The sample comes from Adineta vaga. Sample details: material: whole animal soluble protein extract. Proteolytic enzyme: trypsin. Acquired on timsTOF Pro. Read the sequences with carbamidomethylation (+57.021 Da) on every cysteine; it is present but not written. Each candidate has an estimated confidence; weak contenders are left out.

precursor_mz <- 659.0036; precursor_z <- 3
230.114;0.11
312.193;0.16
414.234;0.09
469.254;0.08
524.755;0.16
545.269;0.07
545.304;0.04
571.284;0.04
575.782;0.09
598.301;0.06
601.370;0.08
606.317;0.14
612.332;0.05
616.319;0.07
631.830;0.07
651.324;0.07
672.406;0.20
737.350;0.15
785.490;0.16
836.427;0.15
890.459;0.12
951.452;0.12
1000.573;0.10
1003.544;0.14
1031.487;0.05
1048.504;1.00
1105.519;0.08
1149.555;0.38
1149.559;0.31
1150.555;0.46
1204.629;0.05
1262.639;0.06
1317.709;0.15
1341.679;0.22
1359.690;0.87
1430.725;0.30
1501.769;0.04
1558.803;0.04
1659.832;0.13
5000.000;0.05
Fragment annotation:
int. TGA	230.11
int. PIT	312.19
y3	469.25
y8^2	524.76
b6	545.27
b7-18	598.30
y4	606.32
b7	616.32
y10^2	631.83
y5	737.35
y6	836.43
y7	951.45
y8-17	1031.49
y8	1048.50
y9	1149.56
y9+i	1150.56
y10	1262.64
y11-18	1341.68
y11	1359.69
y12	1430.73
y13	1501.77
y14	1558.80
y15	1659.83
Top hit: AMITGAAPITPDVMHFFR
Probability: 99%
Modifications: none
Elemental formula: C90H139N23O23S2
Calculated monoisotopic mass: 1973.9856 Da
Precursor mass error: +1.7 ppm
Share of listed intensity explained: 73%
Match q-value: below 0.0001
Observed mass: 1973.989 Da